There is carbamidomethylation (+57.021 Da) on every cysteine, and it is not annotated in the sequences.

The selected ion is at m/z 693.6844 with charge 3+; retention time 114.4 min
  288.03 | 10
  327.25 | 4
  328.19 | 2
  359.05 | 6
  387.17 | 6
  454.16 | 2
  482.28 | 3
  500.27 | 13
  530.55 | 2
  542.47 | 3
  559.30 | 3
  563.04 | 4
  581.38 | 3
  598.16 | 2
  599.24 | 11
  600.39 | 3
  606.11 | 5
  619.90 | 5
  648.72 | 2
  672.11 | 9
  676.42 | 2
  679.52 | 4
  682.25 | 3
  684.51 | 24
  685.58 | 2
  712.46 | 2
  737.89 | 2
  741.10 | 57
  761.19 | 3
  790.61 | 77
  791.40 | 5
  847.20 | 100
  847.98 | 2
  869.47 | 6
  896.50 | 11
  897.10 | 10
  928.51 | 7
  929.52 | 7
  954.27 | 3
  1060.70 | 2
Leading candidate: DGDVLVLENVRFYPGEEK [secure, 99%]
Modifications: none; Molecular formula: C93H143N23O31; Matched intensity: 79%; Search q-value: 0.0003; Source protein: Phosphoglycerate kinase (pgk, P40924); Order not fixed by the main ion series: D1-D3, V10-R11, P14-K18
Peaks accounted for: 559.30 is y5, 869.47 is y7, 563.04 is y9^2, 619.90 is y10^2, 684.51 is y11^2, 741.10 is y12^2, 790.61 is y13^2, 847.20 is y14^2, 896.50 is y15^2, 288.03 is b3, 500.27 is b5, 599.24 is b6, 712.46 is b7, 679.52 is b12^2, 482.28 is b5-18, 581.38 is b6-18, 600.39 is b6+i

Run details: Material from Bacillus subtilis subsp. subtilis str. 168 was analysed. Experimental condition: strain: 168 trp+; material: cells; extract: Lys-C digest; method: LTQ Orbitrap Elite, CID. Fragment ions were generated by CID. Fragment m/z values are accurate only to about 0.5.